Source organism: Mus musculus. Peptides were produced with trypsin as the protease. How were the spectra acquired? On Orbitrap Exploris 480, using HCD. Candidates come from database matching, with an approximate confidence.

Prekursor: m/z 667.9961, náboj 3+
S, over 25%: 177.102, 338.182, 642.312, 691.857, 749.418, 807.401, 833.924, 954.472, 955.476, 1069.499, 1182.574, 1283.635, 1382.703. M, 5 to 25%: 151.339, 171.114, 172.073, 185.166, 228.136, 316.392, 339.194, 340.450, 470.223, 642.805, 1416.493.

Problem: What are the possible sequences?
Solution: MGFGNLVTLDFPKEDYR (prob. 99%)

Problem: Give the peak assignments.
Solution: 172.07 = internal GN; 228.14 = internal NL; 338.18 = y(2); 470.22 = internal PKED; 642.31 = y(10)++; 691.86 = y(11)++; 807.40 = y(6); 833.92 = y(14)++; 954.47 = y(7); 955.48 = y(7) isotope; 1069.50 = y(8); 1182.57 = y(9); 1283.64 = y(10); 1382.70 = y(11)

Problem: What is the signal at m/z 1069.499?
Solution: m/z 1069.499, ion y(8), the last 8 residues (DFPKEDYR), charge 1+.

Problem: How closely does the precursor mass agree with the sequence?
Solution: The computed m/z is 667.9961; the error is therefore -0.1 ppm.

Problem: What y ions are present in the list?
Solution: y2, y6, y7, y8, y9, y10, y11 and y14.

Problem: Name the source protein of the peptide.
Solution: Serine/threonine-protein kinase TAO3 (Taok3, Q8BYC6), residues 882 to 898.